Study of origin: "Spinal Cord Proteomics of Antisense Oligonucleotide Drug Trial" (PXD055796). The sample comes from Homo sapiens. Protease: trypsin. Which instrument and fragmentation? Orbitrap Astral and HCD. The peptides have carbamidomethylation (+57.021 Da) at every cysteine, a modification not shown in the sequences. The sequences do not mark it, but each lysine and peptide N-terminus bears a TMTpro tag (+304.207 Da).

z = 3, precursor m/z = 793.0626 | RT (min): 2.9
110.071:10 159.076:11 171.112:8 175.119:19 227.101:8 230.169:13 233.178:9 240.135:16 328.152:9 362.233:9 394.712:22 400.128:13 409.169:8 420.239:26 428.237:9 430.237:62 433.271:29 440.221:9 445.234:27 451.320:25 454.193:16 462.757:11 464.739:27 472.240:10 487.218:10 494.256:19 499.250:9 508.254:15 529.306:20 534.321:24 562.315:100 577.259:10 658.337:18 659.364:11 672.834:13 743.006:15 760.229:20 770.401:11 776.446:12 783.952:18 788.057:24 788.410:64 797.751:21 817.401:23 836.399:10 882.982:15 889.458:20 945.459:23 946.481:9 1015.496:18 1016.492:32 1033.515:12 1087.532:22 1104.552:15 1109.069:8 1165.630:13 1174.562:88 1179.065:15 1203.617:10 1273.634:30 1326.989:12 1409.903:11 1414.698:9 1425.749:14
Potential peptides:
1. GAEPETGSAVSAAQCQVGPTR (secure)
Formula: C91[13C]7H162N28[15N]2O36S
Error: -0.2 ppm
Intensity explained: 57%
Annotated peaks: {"internal TG": 159.076, "internal AV": 171.112, "y1": 175.119, "internal EP": 227.101, "internal PET": 328.152, "b1": 362.233, "y4": 430.237, "b2": 433.271, "y5": 529.306, "a3": 534.321, "b3": 562.315, "b4": 659.364, "y13^2": 672.834, "b5-18": 770.401, "b5": 788.410, "y7": 817.401, "b6": 889.458, "y8": 945.459, "b7": 946.481, "b8-18": 1015.496, "y9": 1016.492, "b8": 1033.515, "y10": 1087.532, "b9": 1104.552, "y11": 1174.562, "b10": 1203.617, "y12": 1273.634, "b13-18": 1414.698}